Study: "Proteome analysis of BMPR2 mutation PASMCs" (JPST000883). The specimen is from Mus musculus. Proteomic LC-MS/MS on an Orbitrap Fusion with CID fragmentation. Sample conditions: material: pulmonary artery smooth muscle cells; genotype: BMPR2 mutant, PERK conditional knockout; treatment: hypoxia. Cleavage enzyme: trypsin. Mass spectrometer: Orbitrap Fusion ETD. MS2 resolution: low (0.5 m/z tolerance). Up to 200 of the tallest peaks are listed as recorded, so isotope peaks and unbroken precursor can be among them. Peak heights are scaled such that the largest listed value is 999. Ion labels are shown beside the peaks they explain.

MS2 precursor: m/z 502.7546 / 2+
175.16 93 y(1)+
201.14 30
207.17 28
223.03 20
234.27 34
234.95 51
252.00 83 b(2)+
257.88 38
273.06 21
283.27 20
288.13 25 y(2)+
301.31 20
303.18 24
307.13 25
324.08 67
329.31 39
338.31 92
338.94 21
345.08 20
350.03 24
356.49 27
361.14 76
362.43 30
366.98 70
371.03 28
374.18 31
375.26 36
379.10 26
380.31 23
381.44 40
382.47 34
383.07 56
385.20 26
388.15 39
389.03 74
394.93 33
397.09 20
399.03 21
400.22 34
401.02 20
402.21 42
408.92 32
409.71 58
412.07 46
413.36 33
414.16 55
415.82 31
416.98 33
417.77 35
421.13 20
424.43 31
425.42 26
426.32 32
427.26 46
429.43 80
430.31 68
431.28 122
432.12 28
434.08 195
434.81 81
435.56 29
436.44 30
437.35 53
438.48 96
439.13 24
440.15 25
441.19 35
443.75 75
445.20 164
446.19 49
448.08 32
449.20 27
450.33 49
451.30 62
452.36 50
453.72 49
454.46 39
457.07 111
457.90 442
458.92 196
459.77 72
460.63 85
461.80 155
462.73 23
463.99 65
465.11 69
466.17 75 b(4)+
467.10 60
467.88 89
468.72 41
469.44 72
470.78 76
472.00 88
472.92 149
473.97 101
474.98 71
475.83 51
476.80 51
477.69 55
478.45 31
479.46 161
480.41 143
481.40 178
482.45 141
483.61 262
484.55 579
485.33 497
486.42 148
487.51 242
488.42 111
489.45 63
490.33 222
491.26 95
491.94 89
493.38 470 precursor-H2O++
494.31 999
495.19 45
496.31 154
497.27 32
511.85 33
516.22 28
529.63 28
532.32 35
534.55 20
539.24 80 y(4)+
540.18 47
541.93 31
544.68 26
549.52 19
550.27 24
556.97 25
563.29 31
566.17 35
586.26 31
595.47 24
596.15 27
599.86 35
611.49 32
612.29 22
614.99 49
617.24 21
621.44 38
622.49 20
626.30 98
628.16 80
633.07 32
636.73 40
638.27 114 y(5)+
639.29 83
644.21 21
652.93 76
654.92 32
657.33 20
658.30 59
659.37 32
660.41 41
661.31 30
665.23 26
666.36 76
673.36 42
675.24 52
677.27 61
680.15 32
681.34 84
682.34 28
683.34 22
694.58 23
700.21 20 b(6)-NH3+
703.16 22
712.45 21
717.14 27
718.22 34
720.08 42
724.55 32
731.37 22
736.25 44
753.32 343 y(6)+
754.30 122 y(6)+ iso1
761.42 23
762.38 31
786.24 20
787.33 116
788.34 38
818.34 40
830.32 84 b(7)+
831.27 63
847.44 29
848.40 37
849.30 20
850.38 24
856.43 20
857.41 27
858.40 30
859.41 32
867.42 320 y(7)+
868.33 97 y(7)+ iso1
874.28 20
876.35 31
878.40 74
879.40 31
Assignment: HNDVNHLR [95%]
Modified residues: none
Chemical formula: C41H65N17O13
Monoisotopic mass: 1003.4948 Da
Precursor mass error: -0.1 ppm
Intensity explained: 14%